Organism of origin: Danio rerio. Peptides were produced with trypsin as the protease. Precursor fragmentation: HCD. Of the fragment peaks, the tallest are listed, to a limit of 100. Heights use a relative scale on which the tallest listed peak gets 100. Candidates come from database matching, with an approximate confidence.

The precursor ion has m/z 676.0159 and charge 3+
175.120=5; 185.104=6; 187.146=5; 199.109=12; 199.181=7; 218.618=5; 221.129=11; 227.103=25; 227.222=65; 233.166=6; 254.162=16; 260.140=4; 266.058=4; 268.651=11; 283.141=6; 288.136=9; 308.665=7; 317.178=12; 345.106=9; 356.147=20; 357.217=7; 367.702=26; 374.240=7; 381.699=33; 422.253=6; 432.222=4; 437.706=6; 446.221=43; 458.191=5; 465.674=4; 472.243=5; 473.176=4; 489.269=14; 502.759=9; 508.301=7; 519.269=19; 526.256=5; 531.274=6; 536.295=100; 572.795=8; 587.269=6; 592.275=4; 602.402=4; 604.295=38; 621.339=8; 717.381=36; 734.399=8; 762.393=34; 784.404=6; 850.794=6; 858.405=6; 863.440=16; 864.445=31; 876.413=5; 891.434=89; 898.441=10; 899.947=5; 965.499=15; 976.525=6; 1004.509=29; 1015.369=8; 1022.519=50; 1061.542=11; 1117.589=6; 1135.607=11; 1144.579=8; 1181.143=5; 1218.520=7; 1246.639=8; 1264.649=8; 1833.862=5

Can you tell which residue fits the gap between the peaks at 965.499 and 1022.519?
The separation is 57.020, consistent with glycine (G) at residue mass 57.021.

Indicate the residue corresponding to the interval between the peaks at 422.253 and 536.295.
With a residue mass of 114.043, asparagine (N) matches the gap of 114.042.

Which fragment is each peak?
374.240 [y3 +NLK] | 489.269 [y4 +D] | 604.295 [y5 +D] | 717.381 [y6 +I] | 864.445 [y7 +F] | 965.499 [y8 +T] | 1022.519 [y9 +G] | 1135.607 [y10 +I] | 1264.649 [y11 +E] | 254.162 [b2 +PR] | 422.253 [b4 +PA] | 536.295 [b5 +N] | 268.651 [b5(2+)] | 317.178 [b6(2+) +P] | 762.393 [b7 +E] | 381.699 [b7(2+)] | 891.434 [b8 +E] | 446.221 [b8(2+)] | 502.759 [b9(2+) +I] | 1061.542 [b10 +G] | 531.274 [b10(2+)] | 357.217 [y3-17] | 472.243 [y4-17] | 587.269 [y5-17] | 1117.589 [y10-18] | 1246.639 [y11-18] | 519.269 [b5-17] | 260.140 [b5-17(2+)] | 308.665 [b6-17(2+)] | 437.706 [b8-17(2+)] | 1144.579 [b11-18] | 572.795 [b11-18(2+)] | 508.301 [a5] | 734.399 [a7] | 863.440 [a8] | 199.109 [PE-28 internal] | 227.103 [PE internal] | 283.141 [PAN internal] | 345.106 [DDN internal] | 356.147 [PEE internal] | 458.191 [IDDN internal] | 526.256 [PEEIG internal]

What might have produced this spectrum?
PRPANPEEIGTFIDDNLK, 99%

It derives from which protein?
Cadherin-1 (cdh1, Q90Z37), residues 782 to 799.